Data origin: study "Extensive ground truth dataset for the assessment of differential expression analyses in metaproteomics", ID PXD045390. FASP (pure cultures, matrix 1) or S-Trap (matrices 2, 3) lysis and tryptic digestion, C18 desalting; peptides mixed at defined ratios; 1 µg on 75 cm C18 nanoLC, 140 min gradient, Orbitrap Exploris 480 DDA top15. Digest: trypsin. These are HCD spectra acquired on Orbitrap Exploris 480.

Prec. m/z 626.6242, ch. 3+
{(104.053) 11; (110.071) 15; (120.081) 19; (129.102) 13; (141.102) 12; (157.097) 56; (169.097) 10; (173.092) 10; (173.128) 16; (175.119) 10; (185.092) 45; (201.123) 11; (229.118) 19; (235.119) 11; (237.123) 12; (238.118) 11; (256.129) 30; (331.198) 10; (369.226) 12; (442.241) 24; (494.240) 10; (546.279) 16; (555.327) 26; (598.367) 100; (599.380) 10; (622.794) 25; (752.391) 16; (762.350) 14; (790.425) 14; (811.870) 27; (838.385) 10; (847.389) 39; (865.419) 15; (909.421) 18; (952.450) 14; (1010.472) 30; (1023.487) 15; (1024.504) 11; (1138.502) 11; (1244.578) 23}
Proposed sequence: SPAGSSFPHTFTDQWGR
Certainty: 0.99
Modifications: none
Chemical formula: C84H116N24O26
Calculated monoisotopic mass: 1876.8493 Da
Precursor error: +0.8 ppm
Intensity explained: 53%
Cleavages seen: 8 of 16
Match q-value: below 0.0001
Peak labels:
110.071 imm(H)
120.081 imm(F)
141.102 int PA-CO
157.097 a2
169.097 int PA
175.119 y1
185.092 b2
235.119 int PH
238.118 b3-H2O
256.129 b3
546.279 y4
622.794 y10++
762.350 y6
811.870 y14++
838.385 y15-H2O++
847.389 y15++
909.421 y7
1010.472 y8
1244.578 y10